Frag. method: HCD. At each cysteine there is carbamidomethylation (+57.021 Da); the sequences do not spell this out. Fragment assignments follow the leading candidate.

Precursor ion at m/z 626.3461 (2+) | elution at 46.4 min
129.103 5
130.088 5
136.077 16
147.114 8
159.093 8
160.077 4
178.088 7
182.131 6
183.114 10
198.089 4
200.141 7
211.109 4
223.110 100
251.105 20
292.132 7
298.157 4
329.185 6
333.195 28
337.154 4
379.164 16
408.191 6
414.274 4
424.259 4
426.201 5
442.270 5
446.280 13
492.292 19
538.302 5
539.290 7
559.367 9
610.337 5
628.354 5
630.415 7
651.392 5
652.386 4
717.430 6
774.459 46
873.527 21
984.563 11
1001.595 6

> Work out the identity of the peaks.
147.114 is y1 +K; 333.195 is y2 +W; 446.280 is y3 +L; 559.367 is y4 +L; 717.430 is y6 +SA; 774.459 is y7 +G; 873.527 is y8 +V; 1001.595 is y9 +Q; 251.105 is b2 +SY; 379.164 is b3 +Q; 129.103 is y1-H2O; 130.088 is y1-NH3; 984.563 is y9-NH3; 492.292 is y9-H2O^2; 223.110 is a2; 292.132 is int YQ; 329.185 is int GSAL; 136.077 is imm. Y; 159.093 is imm. W

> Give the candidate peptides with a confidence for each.
SYQVGSALLWK, probability 99%

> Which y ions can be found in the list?
y1, y2, y3, y4, y6, y7, y8 and y9.